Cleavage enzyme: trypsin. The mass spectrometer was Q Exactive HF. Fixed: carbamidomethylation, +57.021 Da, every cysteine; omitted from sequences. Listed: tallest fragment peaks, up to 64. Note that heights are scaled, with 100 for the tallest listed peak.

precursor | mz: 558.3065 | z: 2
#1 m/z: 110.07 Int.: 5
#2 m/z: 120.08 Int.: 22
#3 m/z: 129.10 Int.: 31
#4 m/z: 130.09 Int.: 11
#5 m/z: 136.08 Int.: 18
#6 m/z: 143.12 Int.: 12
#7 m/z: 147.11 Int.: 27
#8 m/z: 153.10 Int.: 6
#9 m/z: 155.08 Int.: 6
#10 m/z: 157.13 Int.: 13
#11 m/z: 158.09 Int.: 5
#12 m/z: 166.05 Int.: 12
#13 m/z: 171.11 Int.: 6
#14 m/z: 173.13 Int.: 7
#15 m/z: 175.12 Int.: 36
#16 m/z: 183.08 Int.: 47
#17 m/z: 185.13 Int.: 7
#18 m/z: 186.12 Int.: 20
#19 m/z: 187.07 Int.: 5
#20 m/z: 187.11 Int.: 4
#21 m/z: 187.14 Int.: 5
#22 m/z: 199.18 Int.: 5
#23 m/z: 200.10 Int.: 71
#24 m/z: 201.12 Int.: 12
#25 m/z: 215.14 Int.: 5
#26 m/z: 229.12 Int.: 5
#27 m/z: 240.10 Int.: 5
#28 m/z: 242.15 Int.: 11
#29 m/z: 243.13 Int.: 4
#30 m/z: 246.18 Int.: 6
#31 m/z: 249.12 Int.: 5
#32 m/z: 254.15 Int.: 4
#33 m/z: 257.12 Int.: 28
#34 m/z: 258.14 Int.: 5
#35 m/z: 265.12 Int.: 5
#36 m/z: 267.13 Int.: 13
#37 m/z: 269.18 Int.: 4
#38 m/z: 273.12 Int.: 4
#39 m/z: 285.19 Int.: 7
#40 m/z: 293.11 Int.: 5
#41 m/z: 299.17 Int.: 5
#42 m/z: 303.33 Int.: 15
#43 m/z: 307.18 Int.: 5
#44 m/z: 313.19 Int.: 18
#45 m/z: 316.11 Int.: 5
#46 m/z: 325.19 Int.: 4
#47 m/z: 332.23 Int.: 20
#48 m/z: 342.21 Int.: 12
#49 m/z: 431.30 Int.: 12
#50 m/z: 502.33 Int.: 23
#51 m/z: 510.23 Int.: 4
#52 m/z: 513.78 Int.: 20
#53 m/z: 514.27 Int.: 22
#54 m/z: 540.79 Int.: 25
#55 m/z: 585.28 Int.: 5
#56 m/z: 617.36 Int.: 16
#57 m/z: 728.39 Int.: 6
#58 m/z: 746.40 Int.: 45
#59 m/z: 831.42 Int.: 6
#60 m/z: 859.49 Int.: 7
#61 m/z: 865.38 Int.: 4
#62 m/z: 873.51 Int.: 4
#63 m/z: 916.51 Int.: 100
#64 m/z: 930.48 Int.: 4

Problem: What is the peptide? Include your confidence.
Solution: AQGIEDAVGKK
Match probability: 0.99
Runners-up: none found

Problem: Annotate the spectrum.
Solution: 129.10 -> y1-H2O, 130.09 -> y1-NH3, 143.12 -> int GI-CO, 147.11 -> y1, 171.11 -> int GI, 183.08 -> b2-NH3, 186.12 -> int GK, 187.07 -> int DA, 200.10 -> b2, 215.14 -> int IE-CO, 240.10 -> b3-NH3, 243.13 -> int IE, 257.12 -> b3, 285.19 -> int VGK, 299.17 -> int QGI, 316.11 -> int EDA, 332.23 -> y3, 431.30 -> y4, 502.33 -> y5, 513.78 -> y10-H2O++, 514.27 -> y10-NH3++, 617.36 -> y6, 728.39 -> y7-H2O, 746.40 -> y7, 859.49 -> y8, 916.51 -> y9